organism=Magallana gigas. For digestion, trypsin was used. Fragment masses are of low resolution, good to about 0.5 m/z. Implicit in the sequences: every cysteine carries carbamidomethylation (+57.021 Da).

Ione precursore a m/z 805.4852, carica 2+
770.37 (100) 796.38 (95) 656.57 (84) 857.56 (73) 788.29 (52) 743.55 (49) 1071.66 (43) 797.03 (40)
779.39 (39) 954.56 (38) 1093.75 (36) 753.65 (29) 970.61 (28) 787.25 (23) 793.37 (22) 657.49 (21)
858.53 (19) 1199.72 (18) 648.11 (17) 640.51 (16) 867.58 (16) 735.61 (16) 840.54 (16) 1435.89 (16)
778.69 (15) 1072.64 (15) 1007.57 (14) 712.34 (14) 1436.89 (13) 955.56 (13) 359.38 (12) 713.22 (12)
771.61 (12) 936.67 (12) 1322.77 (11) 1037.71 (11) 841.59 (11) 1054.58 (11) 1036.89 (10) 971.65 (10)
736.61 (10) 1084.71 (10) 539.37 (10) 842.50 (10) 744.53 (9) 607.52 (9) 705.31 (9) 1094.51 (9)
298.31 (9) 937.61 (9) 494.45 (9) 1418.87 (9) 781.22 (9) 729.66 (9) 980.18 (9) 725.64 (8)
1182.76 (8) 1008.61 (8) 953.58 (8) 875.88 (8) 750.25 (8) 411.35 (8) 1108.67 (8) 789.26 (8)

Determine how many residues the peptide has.
15 residues.

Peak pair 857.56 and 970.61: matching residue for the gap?
The interval measures 113.05 and matches leucine or isoleucine (L/I), residue mass 113.08.

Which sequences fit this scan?
ALILQTLNSPSLAIR [very high, 99%]

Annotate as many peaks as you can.
359.38 = y3, 656.57 = y6, 743.55 = y7, 857.56 = y8, 970.61 = y9, 1071.66 = y10, 1199.72 = y11, 770.37 = y14++, 298.31 = b3, 411.35 = b4, 539.37 = b5, 640.51 = b6, 753.65 = b7, 867.58 = b8, 954.56 = b9, 1322.77 = b13, 1435.89 = b14, 840.54 = y8-NH3, 953.58 = y9-NH3, 735.61 = b7-H2O, 936.67 = b9-H2O, 1418.87 = b14-NH3, 796.38 = parent-H2O++, 657.49 = y6 isotope, 736.61 = b7-H2O isotope, 744.53 = y7 isotope, 841.59 = y8-NH3 isotope, 858.53 = y8 isotope, 955.56 = b9 isotope, 971.65 = y9 isotope, 1072.64 = y10 isotope, 1436.89 = b14 isotope